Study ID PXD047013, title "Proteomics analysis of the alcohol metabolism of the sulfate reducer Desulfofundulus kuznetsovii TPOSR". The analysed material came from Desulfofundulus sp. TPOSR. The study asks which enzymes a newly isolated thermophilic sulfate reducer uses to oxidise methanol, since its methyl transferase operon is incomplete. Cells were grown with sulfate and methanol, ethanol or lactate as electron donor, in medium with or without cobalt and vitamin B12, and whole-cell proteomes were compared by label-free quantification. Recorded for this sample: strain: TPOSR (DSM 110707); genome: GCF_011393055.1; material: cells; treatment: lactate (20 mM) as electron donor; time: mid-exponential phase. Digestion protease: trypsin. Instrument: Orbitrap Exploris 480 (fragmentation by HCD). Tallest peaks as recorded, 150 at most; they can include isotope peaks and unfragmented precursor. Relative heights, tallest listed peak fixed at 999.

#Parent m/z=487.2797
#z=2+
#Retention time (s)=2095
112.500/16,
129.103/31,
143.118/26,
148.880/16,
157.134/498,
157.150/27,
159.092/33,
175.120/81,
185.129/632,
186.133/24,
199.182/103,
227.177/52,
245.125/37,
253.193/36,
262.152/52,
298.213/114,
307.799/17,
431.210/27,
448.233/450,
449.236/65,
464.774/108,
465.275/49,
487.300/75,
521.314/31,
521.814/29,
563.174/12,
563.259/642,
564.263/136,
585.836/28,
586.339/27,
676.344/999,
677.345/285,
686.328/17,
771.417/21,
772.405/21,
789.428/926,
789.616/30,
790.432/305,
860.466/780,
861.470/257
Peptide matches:
1. IAILDWSR	99%
Modifications: none; Formula: C45H72N12O12; Monoisotopic mass: 972.5393 Da; Precursor mass error: +5.7 ppm; Cleavages seen: 7 of 7; Cleavage: one end was not made by the enzyme; Order taken from the database: none
Assigned peaks: 157.134 = a2, 159.092 = Imm-W, 175.120 = y1, 185.129 = b2, 186.133 = b2 isotope, 199.182 = int(IL-CO), 227.177 = int(IL), 245.125 = y2-NH3, 262.152 = y2, 298.213 = b3, 431.210 = y3-NH3, 448.233 = y3, 449.236 = y3 isotope, 563.259 = y4, 564.263 = y4 isotope, 676.344 = y5, 677.345 = y5 isotope, 771.417 = y6-H2O, 772.405 = y6-NH3, 789.428 = y6, 790.432 = y6 isotope, 860.466 = y7, 861.470 = y7 isotope